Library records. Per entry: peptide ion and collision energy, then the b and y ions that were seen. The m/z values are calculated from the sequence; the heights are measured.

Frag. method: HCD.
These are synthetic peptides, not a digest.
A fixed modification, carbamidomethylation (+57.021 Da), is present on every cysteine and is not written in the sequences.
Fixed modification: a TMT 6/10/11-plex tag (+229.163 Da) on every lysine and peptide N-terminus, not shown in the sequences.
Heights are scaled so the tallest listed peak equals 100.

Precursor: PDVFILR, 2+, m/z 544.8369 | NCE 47
ion 175.119: 100 y_1
ion 288.203: 12 y_2
ion 401.287: 5 y_3
ion 442.250: 70 b_2
ion 541.318: 47 b_3
ion 548.355: 5 y_4
ion 647.424: 25 y_5
ion 688.387: 32 b_4
ion 762.451: 3 y_6
ion 801.471: 4 b_5

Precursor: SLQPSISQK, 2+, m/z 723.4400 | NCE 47
ion 317.202: 100 b_1
ion 376.276: 28 y_1
ion 430.286: 46 b_2
ion 504.334: 8 y_2
ion 558.345: 30 b_3
ion 591.366: 16 y_3
ion 655.398: 1 b_4
ion 704.450: 3 y_4
ion 742.430: 6 b_5
ion 791.482: 3 y_5
ion 888.535: 10 y_6

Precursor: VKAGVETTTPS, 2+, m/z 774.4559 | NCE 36
ion 203.103: 100 y_2
ion 304.150: 13 y_3
ion 329.239: 6 b_1
ion 457.315: 15 b_5++
ion 521.837: 49 b_6++
ion 572.361: 66 b_7++
ion 622.884: 77 b_8++
ion 673.408: 59 b_9++
ion 686.497: 8 b_2
ion 757.534: 5 b_3
ion 814.555: 4 b_4
ion 913.624: 9 b_5
ion 1042.666: 11 b_6
ion 1143.714: 9 b_7
ion 1219.673: 2 y_10
ion 1244.761: 10 b_8
ion 1345.809: 10 b_9